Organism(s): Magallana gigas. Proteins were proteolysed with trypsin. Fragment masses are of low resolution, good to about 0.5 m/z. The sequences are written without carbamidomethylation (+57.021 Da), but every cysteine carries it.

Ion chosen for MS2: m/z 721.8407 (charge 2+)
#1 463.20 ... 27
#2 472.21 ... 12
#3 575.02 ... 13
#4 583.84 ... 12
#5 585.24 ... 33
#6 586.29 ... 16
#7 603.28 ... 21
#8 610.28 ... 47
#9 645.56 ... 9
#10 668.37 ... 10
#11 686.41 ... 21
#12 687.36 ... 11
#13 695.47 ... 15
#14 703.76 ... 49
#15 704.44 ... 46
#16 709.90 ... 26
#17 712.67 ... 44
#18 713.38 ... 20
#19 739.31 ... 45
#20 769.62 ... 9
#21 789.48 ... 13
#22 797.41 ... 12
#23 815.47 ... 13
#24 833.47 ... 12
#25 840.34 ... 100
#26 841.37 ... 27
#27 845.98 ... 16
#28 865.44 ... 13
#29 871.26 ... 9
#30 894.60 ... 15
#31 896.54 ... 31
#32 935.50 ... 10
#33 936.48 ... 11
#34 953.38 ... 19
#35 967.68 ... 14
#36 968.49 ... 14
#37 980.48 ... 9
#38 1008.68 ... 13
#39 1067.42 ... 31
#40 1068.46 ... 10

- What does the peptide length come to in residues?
  Length: 11 residues.

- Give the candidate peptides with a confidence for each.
  EFVNLTEFCQR
Assignment confidence: 99%

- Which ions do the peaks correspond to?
  463.20	y3
472.21	b4-H2O
583.84	y9^2
585.24	b5-H2O
603.28	b5
610.28	y4
686.41	b6-H2O
704.44	b6
712.67	parent-H2O^2
739.31	y5
815.47	b7-H2O
833.47	b7
840.34	y6
841.37	y6 M+1
953.38	y7
980.48	b8
1067.42	y8
1068.46	y8 M+1

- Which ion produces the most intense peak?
  m/z 840.34 is y6: the last 6 residues (TEFCQR), charge 1+.

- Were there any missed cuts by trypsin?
  It has none.

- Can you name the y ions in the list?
  y3, y4, y5, y6, y7, y8 and y9.